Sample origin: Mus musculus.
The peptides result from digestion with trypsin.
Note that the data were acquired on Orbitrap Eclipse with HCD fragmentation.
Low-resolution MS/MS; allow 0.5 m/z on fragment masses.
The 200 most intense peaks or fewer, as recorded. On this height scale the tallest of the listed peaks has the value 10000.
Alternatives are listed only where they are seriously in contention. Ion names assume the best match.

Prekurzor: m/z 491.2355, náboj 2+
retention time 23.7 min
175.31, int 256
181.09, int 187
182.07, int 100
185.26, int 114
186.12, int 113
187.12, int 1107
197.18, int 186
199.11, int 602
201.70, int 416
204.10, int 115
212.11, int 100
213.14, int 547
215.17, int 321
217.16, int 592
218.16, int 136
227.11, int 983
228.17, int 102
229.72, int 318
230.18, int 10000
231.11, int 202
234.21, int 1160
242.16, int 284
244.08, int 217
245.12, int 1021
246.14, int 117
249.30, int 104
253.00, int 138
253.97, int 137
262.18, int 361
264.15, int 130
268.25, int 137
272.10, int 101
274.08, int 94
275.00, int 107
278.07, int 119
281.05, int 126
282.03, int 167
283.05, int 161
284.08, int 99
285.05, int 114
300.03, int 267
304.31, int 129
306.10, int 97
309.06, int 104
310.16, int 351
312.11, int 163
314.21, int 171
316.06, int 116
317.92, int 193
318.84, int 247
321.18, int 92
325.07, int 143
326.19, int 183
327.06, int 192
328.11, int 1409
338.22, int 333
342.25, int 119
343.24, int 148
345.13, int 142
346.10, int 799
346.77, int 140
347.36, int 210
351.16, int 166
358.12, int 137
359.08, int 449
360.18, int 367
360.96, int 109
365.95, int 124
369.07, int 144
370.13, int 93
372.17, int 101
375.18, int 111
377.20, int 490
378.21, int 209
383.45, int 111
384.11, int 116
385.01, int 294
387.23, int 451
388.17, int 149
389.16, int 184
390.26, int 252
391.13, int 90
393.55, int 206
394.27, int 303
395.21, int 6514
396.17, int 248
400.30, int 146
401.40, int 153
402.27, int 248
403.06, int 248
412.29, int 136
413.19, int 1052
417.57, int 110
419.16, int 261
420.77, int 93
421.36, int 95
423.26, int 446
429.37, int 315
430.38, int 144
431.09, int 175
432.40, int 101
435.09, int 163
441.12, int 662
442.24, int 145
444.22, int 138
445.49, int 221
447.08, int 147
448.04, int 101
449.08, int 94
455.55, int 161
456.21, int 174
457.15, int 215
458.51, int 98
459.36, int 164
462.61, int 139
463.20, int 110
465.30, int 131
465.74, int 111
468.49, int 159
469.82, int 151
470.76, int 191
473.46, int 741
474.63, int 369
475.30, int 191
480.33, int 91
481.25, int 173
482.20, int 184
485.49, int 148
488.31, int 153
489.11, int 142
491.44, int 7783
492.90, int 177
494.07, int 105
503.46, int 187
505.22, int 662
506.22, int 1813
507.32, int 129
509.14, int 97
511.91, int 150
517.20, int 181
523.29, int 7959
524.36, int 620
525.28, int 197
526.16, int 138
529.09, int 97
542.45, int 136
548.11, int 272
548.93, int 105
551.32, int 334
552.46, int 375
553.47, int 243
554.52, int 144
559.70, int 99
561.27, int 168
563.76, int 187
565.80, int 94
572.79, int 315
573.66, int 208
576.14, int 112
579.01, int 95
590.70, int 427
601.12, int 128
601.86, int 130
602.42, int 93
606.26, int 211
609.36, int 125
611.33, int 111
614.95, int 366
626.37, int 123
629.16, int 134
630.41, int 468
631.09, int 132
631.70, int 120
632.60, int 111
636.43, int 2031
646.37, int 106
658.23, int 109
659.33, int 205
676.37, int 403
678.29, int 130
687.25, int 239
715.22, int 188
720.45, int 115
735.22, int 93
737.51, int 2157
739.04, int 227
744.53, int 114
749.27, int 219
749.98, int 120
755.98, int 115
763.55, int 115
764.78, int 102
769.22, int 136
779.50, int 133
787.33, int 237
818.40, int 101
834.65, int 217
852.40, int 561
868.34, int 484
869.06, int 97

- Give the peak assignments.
  a2 (217.16), b2-H2O (227.11), b2 (245.12), b3-H2O (328.11), y2 (338.22), b3 (346.10), y3-H2O (377.20), y3 (395.21), y3 isotope (396.17), y4-NH3 (506.22), y4-NH3 isotope (507.32), y4 (523.29), y4 isotope (524.36), y5 (636.43), y6 (737.51), y7 (852.40)

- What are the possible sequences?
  {"EDTIQGYR": "very strong, 99%"}

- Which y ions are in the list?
  y2, y3, y4, y5, y6 and y7.

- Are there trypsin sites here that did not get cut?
  The peptide contains none.

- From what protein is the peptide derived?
  X-ray repair cross-complementing protein 5 (Xrcc5, P27641), residues 308 to 315.

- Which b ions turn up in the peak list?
  b2 and b3.